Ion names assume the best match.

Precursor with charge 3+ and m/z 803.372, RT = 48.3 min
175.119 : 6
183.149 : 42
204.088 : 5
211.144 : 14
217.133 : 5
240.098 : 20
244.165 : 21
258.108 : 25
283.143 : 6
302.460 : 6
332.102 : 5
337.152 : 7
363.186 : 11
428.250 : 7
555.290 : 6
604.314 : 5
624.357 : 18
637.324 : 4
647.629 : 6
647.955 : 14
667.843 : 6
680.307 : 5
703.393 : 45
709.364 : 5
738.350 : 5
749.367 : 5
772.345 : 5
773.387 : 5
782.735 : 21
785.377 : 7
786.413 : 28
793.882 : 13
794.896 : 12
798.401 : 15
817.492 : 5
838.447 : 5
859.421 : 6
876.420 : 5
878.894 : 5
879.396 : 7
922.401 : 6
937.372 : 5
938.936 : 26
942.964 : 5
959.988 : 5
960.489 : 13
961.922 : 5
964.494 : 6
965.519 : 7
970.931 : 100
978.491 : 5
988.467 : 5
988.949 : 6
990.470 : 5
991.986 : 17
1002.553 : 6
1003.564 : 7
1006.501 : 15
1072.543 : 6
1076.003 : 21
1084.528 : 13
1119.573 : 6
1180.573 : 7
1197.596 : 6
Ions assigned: {"y3": 363.186, "y6": 680.307, "y9": 964.494, "y11": 1180.573, "y16^2": 878.894, "y17^2": 922.401, "y18^2": 970.931, "y20^2": 1076.003, "b2": 258.108, "b7": 709.364, "y18-CH4SO^2": 938.936, "y18-H2O^2": 961.922, "b2-H2O": 240.098, "b3-H2O": 337.152, "y16^2 13C": 879.396}
Sequence: EQPIPSGWAM[Oxidation]DTDGKVTTDSEK [highly likely, 90%]
Formula: C101H158N26O40S
Matched intensity: 34%

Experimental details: Sample organism: Nasonia vitripennis. The peptides result from digestion with trypsin. Mass spectrometer: Q Exactive HF.